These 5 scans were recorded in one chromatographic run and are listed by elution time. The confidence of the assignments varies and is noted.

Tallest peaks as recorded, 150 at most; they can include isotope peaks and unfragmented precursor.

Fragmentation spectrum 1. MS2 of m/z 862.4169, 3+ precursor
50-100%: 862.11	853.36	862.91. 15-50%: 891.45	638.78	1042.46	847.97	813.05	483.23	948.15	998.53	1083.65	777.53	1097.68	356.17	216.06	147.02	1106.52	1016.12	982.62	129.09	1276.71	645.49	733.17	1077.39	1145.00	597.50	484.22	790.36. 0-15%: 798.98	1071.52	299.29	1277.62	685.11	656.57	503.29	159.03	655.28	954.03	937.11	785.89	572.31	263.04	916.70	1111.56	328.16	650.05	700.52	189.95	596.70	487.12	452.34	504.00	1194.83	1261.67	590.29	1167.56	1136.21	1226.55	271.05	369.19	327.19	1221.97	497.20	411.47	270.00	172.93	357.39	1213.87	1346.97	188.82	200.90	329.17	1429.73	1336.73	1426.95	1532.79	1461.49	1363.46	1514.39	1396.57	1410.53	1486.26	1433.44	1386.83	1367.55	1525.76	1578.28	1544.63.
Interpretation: SASQESTLSDDSTPPSSSPKIPGGPR, near certain, 99%
Modified residues: none; Precursor mass error: +1.4 ppm; Share of listed intensity explained: 33%; Bonds covered: 11 of 25; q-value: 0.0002; Neutral mass: 2584.229 Da
Labelled peaks: 159.03 (b2); 356.17 (b4-H2O); 369.19 (y4-NH3); 411.47 (y8++); 483.23 (y5); 503.29 (b5); 572.31 (b6-H2O); 590.29 (b6); 638.78 (y13++); 655.28 (b13++); 733.17 (y15++); 790.36 (y16++); 847.97 (y17++); 891.45 (b9 or y18++); 948.15 (y19++); 998.53 (y20++); 1042.46 (y21++); 1097.68 (y22-H2O++); 1106.52 (y22++); 1276.71 (y13); 1277.62 (y13 isotope)

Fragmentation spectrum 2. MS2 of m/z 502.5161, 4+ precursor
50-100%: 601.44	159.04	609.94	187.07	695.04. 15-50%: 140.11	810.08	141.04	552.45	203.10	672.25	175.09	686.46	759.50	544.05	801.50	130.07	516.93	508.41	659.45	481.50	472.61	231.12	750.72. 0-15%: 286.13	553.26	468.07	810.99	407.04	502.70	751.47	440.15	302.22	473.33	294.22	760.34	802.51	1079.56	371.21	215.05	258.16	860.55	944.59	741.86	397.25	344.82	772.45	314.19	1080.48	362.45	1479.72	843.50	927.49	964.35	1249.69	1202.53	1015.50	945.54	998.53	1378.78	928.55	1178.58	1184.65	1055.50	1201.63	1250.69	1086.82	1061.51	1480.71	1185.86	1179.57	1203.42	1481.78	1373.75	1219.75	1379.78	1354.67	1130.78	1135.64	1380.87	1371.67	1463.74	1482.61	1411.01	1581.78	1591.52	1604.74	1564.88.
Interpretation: ELHFTLSM[+15.9949]EVFLQQLR, toss-up, 55%; else another sequence or form, toss-up, 45%
Neutral mass: 2006.035 Da
Labelled peaks: 175.09 (y1); 215.05 (a2); 371.21 (b6++); 516.93 (y8++); 544.05 (y4 or b9-H2O++); 860.55 (b14++); 1015.50 (y8-NH3); 1249.69 (y10-NH3); 1250.69 (y10-NH3 isotope); 1463.74 (b12)

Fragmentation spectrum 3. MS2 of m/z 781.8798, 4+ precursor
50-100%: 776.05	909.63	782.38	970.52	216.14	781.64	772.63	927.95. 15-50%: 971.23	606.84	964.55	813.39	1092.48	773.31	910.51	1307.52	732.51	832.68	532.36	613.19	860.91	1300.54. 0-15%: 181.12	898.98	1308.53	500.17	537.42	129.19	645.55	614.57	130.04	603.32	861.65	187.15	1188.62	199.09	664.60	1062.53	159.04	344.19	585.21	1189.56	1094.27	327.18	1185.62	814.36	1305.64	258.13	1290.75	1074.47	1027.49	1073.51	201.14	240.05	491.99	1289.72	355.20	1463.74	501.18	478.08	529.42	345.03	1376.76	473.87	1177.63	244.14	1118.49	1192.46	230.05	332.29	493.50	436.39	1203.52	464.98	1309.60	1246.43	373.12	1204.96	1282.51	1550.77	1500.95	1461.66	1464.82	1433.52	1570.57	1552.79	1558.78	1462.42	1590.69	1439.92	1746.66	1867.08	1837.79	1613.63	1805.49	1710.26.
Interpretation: SQQSSARTSGSDDPGLSSSTDSAQALASLGKK, near certain, 99%
Modified residues: none; Precursor mass error: -0.5 ppm; Share of listed intensity explained: 50%; Bonds covered: 18 of 31; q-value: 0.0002; Neutral mass: 3123.490 Da
Labelled peaks: 129.19 (y1-H2O); 199.09 (b2-NH3); 216.14 (b2); 258.13 (y2-NH3); 327.18 (b3-NH3); 332.29 (y3); 344.19 (b3); 373.12 (b7++); 500.17 (b5-H2O); 532.36 (y5); 537.42 (y11++); 603.32 (y6); 606.84 (y19+++); 732.51 (y15++); 776.05 (y16++); 832.68 (y17++); 860.91 (y18++); 898.98 (y28+++); 909.63 (y19++); 927.95 (y29+++); 970.52 (y30+++); 1073.51 (y11); 1188.62 (y12); 1189.56 (y12 isotope); 1192.46 (b12); 1204.96 (b25++); 1289.72 (y13); 1307.52 (b13); 1308.53 (b13 isotope); 1376.76 (y14); 1461.66 (b15); 1463.74 (y15); 1464.82 (y15 isotope); 1550.77 (y16)

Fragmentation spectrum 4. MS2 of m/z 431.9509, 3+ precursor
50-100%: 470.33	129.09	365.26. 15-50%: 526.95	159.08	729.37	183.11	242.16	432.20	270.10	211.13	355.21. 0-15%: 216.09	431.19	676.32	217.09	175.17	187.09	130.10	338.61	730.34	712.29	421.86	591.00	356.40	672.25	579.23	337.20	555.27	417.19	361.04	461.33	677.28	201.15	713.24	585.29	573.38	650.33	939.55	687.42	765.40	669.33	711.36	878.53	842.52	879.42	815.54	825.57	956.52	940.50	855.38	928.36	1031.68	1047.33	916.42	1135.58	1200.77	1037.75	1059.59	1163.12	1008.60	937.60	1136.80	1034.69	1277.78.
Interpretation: IKIPIPTSLRR, near certain, 99%
Modified residues: none; Precursor mass error: +1.3 ppm; Share of listed intensity explained: 49%; Bonds covered: 6 of 10; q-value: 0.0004; Neutral mass: 1292.831 Da
Labelled peaks: 175.17 (y1); 242.16 (b2); 337.20 (b3-H2O); 355.21 (b3); 365.26 (y6++); 421.86 (y7++); 461.33 (y8-H2O++); 470.33 (y8++); 526.95 (y9++); 591.00 (y10++); 711.36 (y6-H2O); 712.29 (y6-NH3); 713.24 (y6-NH3 isotope); 729.37 (y6); 730.34 (y6 isotope); 842.52 (y7); 939.55 (y8); 940.50 (y8 isotope)

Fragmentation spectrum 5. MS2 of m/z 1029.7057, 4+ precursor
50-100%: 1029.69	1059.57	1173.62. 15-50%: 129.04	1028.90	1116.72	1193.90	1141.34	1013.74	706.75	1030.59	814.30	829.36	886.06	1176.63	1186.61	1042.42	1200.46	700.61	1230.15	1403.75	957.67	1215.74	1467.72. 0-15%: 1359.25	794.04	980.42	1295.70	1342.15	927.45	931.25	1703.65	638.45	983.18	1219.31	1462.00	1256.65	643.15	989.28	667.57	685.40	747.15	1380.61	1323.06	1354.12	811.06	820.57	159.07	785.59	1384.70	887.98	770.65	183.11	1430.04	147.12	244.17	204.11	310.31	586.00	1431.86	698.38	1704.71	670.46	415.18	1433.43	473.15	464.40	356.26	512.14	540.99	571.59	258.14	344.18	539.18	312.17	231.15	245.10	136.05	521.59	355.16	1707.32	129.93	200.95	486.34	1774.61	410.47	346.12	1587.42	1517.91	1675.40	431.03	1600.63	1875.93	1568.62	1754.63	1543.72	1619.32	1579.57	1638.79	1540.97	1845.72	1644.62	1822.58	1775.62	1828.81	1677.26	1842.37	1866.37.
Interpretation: VGAKGPQQDSDSDDGEALGGNPM[+15.9949]VAGFQDDVDIEDQTHGK, near certain, 98%
Modified residues: oxidation on M23; Precursor mass error: +0.1 ppm; Share of listed intensity explained: 39%; Bonds covered: 19 of 39; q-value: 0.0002; Neutral mass: 4114.794 Da
Labelled peaks: 129.04 (a2 or y1-H2O); 147.12 (y1); 204.11 (y2); 356.26 (b4); 464.40 (y8++); 521.59 (y9++); 586.00 (b12++); 638.45 (b7); 643.15 (b13++); 685.40 (y6); 794.04 (b16++); 814.30 (y7); 820.57 (y23+++ or b17-H2O++); 829.36 (b17++); 886.06 (b18++); 887.98 (y16++); 927.45 (y8); 1042.42 (y9); 1059.57 (y19++); 1116.72 (y20++); 1141.34 (y10); 1173.62 (y22++); 1230.15 (y23++); 1256.65 (y11); 1568.62 (b16-H2O); 1703.65 (y15); 1704.71 (y15 isotope); 1707.32 (b34-H2O++); 1774.61 (y16); 1775.62 (y16 isotope)

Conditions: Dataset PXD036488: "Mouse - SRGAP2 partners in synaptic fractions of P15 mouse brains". Derived from Mus musculus. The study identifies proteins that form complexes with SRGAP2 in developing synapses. Experimental condition: strain: Swiss; material: brain synaptic membrane fraction; time: postnatal day 15; extract: co-immunoprecipitation, on-bead tryptic digest. The digest was prepared with trypsin. Measured on Orbitrap Fusion (HCD). Fragment m/z values are accurate only to about 0.5.